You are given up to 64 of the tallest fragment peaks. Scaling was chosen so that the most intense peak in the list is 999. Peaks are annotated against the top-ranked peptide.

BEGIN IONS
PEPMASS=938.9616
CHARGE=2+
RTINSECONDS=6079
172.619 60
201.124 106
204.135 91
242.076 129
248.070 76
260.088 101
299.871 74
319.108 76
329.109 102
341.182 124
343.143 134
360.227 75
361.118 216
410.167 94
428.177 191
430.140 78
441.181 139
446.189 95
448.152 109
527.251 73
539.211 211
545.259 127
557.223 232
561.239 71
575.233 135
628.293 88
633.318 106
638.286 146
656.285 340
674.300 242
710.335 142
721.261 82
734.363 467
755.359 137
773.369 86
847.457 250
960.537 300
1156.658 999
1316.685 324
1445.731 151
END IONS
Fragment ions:
204.135,y2 +GK
360.227,y4 +GV
633.318,y7 +GES
734.363,y8 +T
847.457,y9 +I
960.537,y10 +L
1156.658,y12 +PV
1316.685,y13 +C(cam)
1445.731,y14 +E
201.124,b2 +IS
561.239,b5 +C(cam)AE
721.261,b6 +C(cam)
343.143,b3-H2O
248.070,internal SC(cam)
319.108,internal SC(cam)A
361.118,internal C(cam)AE
448.152,internal SC(cam)AE
Likeliest peptide: ISC(cam)AEC(cam)PVLITGESGVGK
Confidence: 99%
Modified residues: carbamidomethylation on C3 and carbamidomethylation on C6
Calculated monoisotopic mass: 1875.9070 Da
Precursor mass error: +0.9 ppm
Organism: Aquifex aeolicus
Measured neutral mass: 1875.909 Da
Residues the ladder does not order: I1-S2, C3-A4, P7-V8, G12-S14, G15-V16, G17-K18

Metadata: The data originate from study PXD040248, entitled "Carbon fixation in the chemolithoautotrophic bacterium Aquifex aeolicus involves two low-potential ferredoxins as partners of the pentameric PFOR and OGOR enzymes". Sample origin: Aquifex aeolicus. Conditions of this sample: strain: VF5; material: cells; medium: SME mineral medium with thiosulfate under H2/CO2; time: late exponential phase; extract: total protein extract (5% SDS), S-Trap digestion. The proteins underwent trypsin digestion. These are HCD spectra acquired on Q Exactive.